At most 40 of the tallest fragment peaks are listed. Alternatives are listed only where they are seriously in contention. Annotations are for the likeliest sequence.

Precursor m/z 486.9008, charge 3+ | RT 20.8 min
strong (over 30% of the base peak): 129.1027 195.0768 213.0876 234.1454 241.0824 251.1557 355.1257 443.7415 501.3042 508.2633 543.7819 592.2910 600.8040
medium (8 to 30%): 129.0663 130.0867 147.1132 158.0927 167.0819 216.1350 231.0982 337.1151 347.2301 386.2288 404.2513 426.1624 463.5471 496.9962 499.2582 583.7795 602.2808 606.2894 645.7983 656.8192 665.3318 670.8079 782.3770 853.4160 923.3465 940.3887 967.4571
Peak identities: 129.1027 [y1-H2O], 130.0867 [y1-NH3], 147.1132 [y1], 216.1350 [y2-H2O], 231.0982 [a2], 234.1454 [y2], 241.0824 [b2-H2O], 251.1557 [y5++], 347.2301 [y3], 355.1257 [b3-H2O], 386.2288 [y7++], 404.2513 [y4], 426.1624 [b4-H2O], 443.7415 [y8++], 499.2582 [y9-H2O++], 501.3042 [y5], 508.2633 [y9++], 543.7819 [y10++], 592.2910 [y11-NH3++], 600.8040 [y11++]
Proposed peptide: EENAEDRNPGLSK
Confidence: near certain
Elemental formula: C58H95N19O25
Calculated monoisotopic mass: 1457.6746 Da
Matched intensity: 75%
Cleavages seen: 10 of 12
Organism: Homo sapiens
Measured neutral mass: 1457.681 Da
Residues whose order the peaks leave open: R7-N8

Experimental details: The sample comes from Homo sapiens. Fragmentation technique: HCD.